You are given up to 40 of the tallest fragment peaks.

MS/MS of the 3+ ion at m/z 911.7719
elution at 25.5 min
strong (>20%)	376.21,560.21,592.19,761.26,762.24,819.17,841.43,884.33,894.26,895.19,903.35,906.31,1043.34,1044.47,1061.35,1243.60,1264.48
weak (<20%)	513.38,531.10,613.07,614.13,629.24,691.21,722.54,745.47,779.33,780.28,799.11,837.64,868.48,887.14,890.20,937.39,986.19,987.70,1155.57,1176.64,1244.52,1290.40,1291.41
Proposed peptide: (tmt)-LSTTEPSDDDTVSLHSQVSESNR - near certain
Molecular formula: C108[13C]4H182N31[15N]O47
Theoretical neutral mass: 2732.2940 Da
Intensity explained: 49%
Bonds covered: 11 of 22
Source protein: Leucine-rich repeat and calponin homology domain-containing protein 2 (LRCH2, Q5VUJ6)
Organism: Homo sapiens
Precursor neutral mass: 2732.294 Da
Order taken from the database: L1-T3, T4-E5, P6-D8, T11-V12, S13-L14, S19-E20, S21-R23
Ions assigned: [(376.21, "y3"), (592.19, "y5"), (691.21, "y6"), (819.17, "y7"), (906.31, "y8"), (1043.34, "y9"), (1243.60, "y11"), (722.54, "y13(2+)"), (837.64, "y15(2+)"), (531.10, "b3"), (761.26, "b5"), (1290.40, "b10"), (762.24, "b5 isotope"), (1044.47, "y9 isotope"), (1244.52, "y11 isotope"), (1291.41, "b10 isotope")]

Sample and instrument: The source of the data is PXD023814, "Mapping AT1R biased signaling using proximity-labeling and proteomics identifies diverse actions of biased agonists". The sample is from Homo sapiens. Recorded for this sample: material: cells (streptavidin-enriched proximity-labeled proteins); genotype: doxycycline-inducible AT1R-APEX overexpression; extract: biotin-streptavidin enrichment; method: TMT multiplexed labeling, Orbitrap. The peptides result from digestion with trypsin. Fragmented by CID. Fragment masses are of low resolution, good to about 0.5 m/z.